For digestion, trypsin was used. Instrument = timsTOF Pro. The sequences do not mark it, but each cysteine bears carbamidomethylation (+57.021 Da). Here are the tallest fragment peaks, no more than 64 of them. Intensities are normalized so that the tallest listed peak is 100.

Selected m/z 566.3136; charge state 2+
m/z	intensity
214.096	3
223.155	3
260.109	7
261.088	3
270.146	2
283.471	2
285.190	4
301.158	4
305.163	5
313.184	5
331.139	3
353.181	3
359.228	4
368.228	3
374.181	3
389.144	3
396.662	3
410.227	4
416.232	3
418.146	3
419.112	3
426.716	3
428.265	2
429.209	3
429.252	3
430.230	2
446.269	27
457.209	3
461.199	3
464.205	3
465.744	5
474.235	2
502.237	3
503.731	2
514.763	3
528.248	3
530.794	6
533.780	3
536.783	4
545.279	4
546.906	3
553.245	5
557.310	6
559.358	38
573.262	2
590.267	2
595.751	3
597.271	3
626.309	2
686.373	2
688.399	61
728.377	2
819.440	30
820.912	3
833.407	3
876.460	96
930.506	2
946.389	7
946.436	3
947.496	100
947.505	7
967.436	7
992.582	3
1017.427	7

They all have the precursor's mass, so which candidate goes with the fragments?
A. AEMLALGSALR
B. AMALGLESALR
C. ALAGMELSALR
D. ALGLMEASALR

Answer: C (ALAGMELSALR). Matching the b and y ions to the spectrum gives 2 for A, 4 for B, 10 for C and 3 for D.

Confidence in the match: 99%
Annotation:
ion	m/z
y4	446.269
y5	559.358
y6	688.399
y7	819.440
y7++	410.227
y8	876.460
y9	947.496
y10++	530.794
b4	313.184
b6	573.262
y4-H2O	428.265
y4-NH3	429.252
y9-NH3++	465.744
a4	285.190
p-H2O++	557.310
internal ME	261.088